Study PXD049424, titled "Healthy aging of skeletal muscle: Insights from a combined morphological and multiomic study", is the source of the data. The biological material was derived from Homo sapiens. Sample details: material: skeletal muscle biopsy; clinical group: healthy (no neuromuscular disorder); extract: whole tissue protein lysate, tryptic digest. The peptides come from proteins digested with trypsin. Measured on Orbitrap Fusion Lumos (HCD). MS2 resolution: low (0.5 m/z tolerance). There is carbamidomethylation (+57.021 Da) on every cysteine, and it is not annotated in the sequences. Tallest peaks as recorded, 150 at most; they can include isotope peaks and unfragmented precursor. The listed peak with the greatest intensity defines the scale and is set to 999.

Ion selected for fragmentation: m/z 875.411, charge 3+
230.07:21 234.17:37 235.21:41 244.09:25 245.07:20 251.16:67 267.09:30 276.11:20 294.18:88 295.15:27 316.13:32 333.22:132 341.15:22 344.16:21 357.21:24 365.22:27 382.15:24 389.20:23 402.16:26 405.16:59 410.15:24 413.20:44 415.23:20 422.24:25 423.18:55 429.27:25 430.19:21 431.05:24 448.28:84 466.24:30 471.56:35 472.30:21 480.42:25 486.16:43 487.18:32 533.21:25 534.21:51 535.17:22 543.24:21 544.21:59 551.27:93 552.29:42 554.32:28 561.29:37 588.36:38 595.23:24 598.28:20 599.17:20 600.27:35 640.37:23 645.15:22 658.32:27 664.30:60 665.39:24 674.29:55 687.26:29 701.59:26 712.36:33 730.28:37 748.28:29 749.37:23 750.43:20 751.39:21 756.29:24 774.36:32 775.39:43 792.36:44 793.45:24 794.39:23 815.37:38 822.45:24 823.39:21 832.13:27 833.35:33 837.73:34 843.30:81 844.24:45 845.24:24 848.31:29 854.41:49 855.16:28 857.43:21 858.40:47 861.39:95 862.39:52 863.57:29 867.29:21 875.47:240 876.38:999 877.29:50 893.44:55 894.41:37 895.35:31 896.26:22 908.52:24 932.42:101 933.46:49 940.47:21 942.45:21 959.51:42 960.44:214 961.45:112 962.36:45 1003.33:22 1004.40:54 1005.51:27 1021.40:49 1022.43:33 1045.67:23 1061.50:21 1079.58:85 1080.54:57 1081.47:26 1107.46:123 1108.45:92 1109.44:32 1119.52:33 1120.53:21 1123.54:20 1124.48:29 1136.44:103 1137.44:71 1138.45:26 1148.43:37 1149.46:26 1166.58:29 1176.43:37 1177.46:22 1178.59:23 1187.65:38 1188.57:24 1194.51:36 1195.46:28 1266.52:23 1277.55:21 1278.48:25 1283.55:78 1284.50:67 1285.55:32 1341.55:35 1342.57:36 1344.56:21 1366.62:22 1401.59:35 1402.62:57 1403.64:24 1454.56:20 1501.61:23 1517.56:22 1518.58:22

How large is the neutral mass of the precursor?
Take the m/z, subtract 1.00728, multiply what remains by 3, and you get 2623.211 Da.

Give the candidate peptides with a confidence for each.
RTVEGGSSSVFSM(ox)FDQTQIQEFK, confident

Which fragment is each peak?
294.18: y2, 344.16: b7²⁺, 357.21: b3, 405.16: y3-H2O, 423.18: y3, 486.16: b4, 533.21: y4-H2O, 534.21: y4-NH3, 535.17: y4-NH3 M+1, 543.24: b5, 551.27: y4, 552.29: y4 M+1, 554.32: b11²⁺, 600.27: b6, 664.30: y5, 665.39: y5 M+1, 687.26: b7, 756.29: b8-H2O, 774.36: b8, 775.39: y6-NH3, 792.36: y6, 793.45: y6 M+1, 843.30: b9-H2O, 844.24: b9-H2O M+1, 861.39: b9, 862.39: b9 M+1, 893.44: y7, 894.41: y7 M+1, 932.42: a10, 942.45: b10-H2O, 960.44: b10, 961.45: b10 M+1, 1021.40: y8, 1022.43: y8 M+1, 1107.46: b11, 1108.45: b11 M+1, 1119.52: y9-NH3, 1120.53: y9-NH3 M+1, 1136.44: y9, 1137.44: y9 M+1, 1194.51: b12, 1195.46: b12 M+1, 1266.52: y10-NH3, 1283.55: y10, 1284.50: y10 M+1, 1341.55: b13, 1342.57: b13 M+1, 1517.56: y12, 1518.58: y12 M+1

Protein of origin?
Myosin regulatory light chain 11 (MYL11, Q96A32), residues 9 to 31.

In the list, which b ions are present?
b3, b4, b5, b6, b7, b8, b9, b10, b11, b12 and b13.